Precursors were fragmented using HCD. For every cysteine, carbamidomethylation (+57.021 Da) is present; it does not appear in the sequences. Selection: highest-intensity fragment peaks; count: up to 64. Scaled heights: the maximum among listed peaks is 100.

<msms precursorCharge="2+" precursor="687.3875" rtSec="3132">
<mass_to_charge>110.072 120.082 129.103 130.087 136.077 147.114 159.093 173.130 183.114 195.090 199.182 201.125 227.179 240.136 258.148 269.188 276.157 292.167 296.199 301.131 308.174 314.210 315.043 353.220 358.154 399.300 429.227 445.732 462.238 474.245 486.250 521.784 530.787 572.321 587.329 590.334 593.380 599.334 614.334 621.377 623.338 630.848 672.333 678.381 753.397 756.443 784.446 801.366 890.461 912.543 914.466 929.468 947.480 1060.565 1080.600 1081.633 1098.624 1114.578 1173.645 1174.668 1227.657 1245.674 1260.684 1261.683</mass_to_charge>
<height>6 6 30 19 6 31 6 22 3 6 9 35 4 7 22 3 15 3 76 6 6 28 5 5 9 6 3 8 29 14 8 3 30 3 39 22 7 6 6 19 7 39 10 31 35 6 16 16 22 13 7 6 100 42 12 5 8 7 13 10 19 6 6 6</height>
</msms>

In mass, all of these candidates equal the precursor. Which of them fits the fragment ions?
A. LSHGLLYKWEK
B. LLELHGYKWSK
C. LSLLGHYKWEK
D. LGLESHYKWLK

Option C.

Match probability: 0.99
Fragment assignments:
m/z 110.072: immonium H
m/z 129.103: y1-H2O
m/z 130.087: y1-NH3
m/z 136.077: immonium Y
m/z 147.114: y1
m/z 159.093: immonium W
m/z 173.130: a2
m/z 183.114: b2-H2O
m/z 195.090: internal GH
m/z 199.182: internal LL-CO
m/z 201.125: b2
m/z 227.179: internal LL
m/z 258.148: y2-H2O
m/z 276.157: y2
m/z 292.167: internal YK
m/z 296.199: b3-H2O
m/z 301.131: internal HY
m/z 308.174: internal LGH
m/z 314.210: b3
m/z 358.154: internal GHY
m/z 429.227: internal HYK
m/z 445.732: y6^2
m/z 462.238: y3
m/z 474.245: y7^2
m/z 486.250: internal GHYK
m/z 521.784: y8-H2O^2
m/z 530.787: y8^2
m/z 572.321: y4-H2O
m/z 587.329: y9^2
m/z 590.334: y4
m/z 593.380: a6
m/z 614.334: b10^2
m/z 621.377: b6
m/z 630.848: y10^2
m/z 678.381: parent-H2O^2
m/z 753.397: y5
m/z 756.443: a7
m/z 784.446: b7
m/z 890.461: y6
m/z 912.543: b8
m/z 929.468: y7-H2O
m/z 947.480: y7
m/z 1060.565: y8
m/z 1080.600: b9-H2O
m/z 1098.624: b9
m/z 1173.645: y9
m/z 1227.657: b10
m/z 1260.684: y10
m/z 1261.683: y10 M+1